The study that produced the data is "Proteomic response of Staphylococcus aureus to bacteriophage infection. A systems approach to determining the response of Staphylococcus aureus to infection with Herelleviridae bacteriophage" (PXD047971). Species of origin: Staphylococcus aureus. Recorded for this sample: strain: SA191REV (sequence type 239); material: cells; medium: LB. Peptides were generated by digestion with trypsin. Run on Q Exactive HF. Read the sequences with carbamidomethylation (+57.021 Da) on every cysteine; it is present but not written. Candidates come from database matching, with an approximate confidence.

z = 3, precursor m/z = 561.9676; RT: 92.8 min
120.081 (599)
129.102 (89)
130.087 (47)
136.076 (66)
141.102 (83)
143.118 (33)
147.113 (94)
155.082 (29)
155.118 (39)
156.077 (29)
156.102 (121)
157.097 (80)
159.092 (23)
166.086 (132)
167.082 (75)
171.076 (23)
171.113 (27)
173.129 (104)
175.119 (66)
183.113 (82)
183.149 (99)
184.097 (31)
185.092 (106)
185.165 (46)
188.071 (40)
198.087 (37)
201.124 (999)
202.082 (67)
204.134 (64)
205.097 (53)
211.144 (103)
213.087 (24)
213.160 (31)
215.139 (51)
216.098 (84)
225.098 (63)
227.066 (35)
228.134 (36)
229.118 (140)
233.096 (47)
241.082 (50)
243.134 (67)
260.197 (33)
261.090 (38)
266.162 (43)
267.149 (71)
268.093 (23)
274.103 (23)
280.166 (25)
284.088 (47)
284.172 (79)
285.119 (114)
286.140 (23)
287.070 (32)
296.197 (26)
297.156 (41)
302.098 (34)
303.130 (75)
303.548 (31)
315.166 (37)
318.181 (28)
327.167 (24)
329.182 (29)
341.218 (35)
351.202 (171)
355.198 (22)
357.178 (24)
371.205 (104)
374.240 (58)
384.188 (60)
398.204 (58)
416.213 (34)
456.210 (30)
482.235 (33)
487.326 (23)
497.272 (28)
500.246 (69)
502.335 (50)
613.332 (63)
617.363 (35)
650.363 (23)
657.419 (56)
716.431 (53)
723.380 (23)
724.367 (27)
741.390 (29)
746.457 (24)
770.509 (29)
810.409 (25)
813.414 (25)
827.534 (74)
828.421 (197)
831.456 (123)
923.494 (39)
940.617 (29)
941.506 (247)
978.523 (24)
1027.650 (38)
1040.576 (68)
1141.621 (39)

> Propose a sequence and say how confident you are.
DILSNTVLSQIESHK
ID confidence: near certain, 99%

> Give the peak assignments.
mz,ion
147.113,y1 +K
284.172,y2 +H
371.205,y3 +S
500.246,y4 +E
613.332,y5 +I
741.390,y6 +Q
828.421,y7 +S
941.506,y8 +L
1040.576,y9 +V
1141.621,y10 +T
229.118,b2 +DI
129.102,y1-H2O
130.087,y1-NH3
266.162,y2-H2O
482.235,y4-H2O
723.380,y6-H2O
724.367,y6-NH3
810.409,y7-H2O
923.494,y8-H2O
201.124,a2
285.119,internal SNT-H2O
297.156,internal LSN-H2O
303.130,internal SNT
315.166,internal LSN
329.182,internal LSQ
416.213,internal LSNT

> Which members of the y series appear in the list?
y1, y2, y3, y4, y5, y6, y7, y8, y9 and y10.

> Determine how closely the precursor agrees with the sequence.
theoretical_mz=561.9686; error=-1.7 ppm.